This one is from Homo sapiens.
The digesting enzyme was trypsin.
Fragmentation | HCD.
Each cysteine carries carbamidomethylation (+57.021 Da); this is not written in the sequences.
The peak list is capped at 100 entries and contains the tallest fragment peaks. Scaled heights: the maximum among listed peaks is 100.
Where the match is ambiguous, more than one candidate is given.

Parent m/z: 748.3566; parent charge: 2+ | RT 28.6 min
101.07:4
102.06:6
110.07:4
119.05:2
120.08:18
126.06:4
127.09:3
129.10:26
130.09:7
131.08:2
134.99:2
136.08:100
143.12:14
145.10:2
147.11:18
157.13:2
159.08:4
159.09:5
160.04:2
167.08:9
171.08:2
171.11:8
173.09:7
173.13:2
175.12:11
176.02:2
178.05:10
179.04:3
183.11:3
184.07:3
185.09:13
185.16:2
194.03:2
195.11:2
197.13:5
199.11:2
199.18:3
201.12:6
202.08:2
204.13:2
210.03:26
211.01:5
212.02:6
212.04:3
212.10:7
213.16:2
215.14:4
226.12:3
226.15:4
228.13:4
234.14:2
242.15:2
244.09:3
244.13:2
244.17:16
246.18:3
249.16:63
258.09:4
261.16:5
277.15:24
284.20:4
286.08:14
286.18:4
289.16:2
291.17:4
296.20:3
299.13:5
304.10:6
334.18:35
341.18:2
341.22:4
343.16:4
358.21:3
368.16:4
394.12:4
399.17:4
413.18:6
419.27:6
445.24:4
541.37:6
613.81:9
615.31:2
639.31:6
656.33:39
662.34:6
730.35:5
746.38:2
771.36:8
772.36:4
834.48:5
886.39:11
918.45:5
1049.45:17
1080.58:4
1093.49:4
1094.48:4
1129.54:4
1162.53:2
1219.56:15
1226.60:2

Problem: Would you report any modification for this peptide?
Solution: Yes. To report: deamidation on N6.

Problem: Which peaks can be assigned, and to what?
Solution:
129.10	y1-18
130.09	y1-17
136.08	Y immonium
143.12	int LG-28
147.11	y1
171.11	int LG
184.07	int NS-18
202.08	int NS
212.10	int PN
226.15	y2-18
244.17	y2
249.16	a2
277.15	b2
284.20	int LGL
299.13	int PNS
334.18	b3
341.18	y3-17
358.21	y3
394.12	int YN(+0.98)D
413.18	int PNSN
445.24	y4
639.31	y6-17
656.33	y6
771.36	y7
886.39	y8
1049.45	y9
1162.53	y10
1219.56	y11

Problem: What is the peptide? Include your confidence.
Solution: YLGLYN(+0.98)DPNSNPK (confidence 99%)

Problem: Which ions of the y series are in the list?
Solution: y1, y2, y3, y4, y6, y7, y8, y9, y10 and y11.

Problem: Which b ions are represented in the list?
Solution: b2 and b3.